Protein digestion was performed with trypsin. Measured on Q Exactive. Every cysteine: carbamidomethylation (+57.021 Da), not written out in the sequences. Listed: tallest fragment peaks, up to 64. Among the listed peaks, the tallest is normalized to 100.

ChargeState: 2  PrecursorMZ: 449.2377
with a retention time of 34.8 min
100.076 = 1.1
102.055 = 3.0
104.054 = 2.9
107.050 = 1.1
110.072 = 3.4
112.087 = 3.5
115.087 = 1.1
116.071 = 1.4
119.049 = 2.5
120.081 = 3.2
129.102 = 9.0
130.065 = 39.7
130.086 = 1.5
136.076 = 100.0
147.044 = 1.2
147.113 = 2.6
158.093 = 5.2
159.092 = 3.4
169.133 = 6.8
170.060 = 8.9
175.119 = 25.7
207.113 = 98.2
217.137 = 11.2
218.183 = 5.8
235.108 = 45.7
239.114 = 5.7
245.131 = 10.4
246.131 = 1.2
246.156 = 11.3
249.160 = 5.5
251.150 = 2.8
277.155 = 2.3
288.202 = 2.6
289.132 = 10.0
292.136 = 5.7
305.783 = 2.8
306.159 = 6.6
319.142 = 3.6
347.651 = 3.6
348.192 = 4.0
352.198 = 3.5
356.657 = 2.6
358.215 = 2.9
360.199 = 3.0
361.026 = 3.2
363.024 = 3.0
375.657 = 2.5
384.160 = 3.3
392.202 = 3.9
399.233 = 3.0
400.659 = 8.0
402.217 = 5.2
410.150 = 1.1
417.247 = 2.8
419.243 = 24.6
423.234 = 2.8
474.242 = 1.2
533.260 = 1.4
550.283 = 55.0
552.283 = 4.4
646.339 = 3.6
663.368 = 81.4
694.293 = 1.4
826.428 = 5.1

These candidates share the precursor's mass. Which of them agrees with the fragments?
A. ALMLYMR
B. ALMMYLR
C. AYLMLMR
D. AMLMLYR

AYLMLMR, option C. A count of matched b and y ions gives 3 for A, 3 for B, 8 for C and 3 for D.

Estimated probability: 99%
Assignments: 175.119 y1 | 306.159 y2 | 419.243 y3 | 550.283 y4 | 663.368 y5 | 826.428 y6 | 235.108 b2 | 348.192 b3 | 158.093 y1-NH3 | 289.132 y2-NH3 | 402.217 y3-NH3 | 533.260 y4-NH3 | 646.339 y5-NH3 | 207.113 a2 | 217.137 internal LM-CO | 245.131 internal LM | 249.160 internal YL-CO | 277.155 internal YL | 358.215 internal LML | 104.054 imm M | 112.087 imm R-NH3 | 136.076 imm Y